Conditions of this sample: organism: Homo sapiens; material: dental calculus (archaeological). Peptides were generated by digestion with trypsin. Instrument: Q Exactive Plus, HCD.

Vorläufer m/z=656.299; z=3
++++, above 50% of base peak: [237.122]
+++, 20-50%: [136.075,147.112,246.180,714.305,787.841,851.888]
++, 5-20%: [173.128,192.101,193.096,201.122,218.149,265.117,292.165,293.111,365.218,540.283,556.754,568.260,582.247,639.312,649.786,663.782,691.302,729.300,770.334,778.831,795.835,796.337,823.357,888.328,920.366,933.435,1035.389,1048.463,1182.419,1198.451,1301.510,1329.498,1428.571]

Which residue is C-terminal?
Lysine, symbol K.

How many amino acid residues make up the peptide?
16 residues long.

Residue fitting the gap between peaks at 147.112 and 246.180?
The peaks are 99.068 apart, matching valine (V) with residue mass 99.068.

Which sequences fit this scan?
1. TYKFEGEARDN(deam)DYMVK (probable)

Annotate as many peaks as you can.
ion	m/z
Y immonium	136.075
y1+	147.112
a2+	237.122
y2+	246.180
b2+	265.117
int YK	292.165
a3+	365.218
b4+	540.283
y9++	556.754
y14+++	568.260
y11++	649.786
b12++	714.305
y6+	770.334
y13-H2O++	778.831
y13++	787.841
b13++	795.835
b13++ isotope	796.337
y14++	851.888